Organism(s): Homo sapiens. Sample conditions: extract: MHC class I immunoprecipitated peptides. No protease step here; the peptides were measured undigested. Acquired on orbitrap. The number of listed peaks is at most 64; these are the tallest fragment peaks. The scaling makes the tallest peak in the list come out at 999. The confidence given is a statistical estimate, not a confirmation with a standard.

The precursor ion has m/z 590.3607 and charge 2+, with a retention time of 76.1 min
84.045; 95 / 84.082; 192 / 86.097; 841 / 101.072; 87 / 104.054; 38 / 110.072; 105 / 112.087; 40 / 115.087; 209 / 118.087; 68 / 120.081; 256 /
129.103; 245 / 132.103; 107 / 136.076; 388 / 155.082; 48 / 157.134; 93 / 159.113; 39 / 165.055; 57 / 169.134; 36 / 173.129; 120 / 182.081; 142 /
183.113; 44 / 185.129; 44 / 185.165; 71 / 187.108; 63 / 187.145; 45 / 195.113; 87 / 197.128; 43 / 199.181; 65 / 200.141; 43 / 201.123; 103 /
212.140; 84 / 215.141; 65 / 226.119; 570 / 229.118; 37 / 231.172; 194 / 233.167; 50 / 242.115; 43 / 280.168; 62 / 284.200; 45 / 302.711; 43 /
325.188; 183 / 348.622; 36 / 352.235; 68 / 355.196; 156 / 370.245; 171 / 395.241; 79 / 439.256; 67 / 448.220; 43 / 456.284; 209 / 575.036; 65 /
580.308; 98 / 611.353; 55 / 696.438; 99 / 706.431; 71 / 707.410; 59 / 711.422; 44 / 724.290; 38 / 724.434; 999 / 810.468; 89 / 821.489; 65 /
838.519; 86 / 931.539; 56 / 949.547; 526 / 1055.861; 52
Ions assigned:
132.103,y1 +L
231.172,y2 +V
456.284,y4 +PQ
810.468,y8
370.245,b3 +KLQ
611.353,b6 +PGS
724.434,b7 +L
821.489,b8 +P
949.547,b9 +Q
439.256,y4-NH3
352.235,b3-H2O
706.431,b7-H2O
707.410,b7-NH3
931.539,b9-H2O
696.438,a7
155.082,int. PG
173.129,int. SL-CO
183.113,int. SL-H2O
201.123,int. SL
226.119,int. QP
242.115,int. PGS
325.188,int. PQV
355.196,int. PGSL
580.308,int. PGSLPQ
84.045,immonium Q-NH3
84.082,immonium K-NH3
86.097,immonium L/I
101.072,immonium Q
Leading candidate: KLQPGSLPQVL (almost certain)
Chemical formula: C54H94N14O15; Theoretical neutral mass: 1178.7023 Da; Mass error: +3.8 ppm; Matched intensity: 64%; Bond coverage: 6 of 10; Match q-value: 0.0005; From protein: Nuclear cap-binding protein subunit 1 (NCBP1, Q09161); Location: 381-391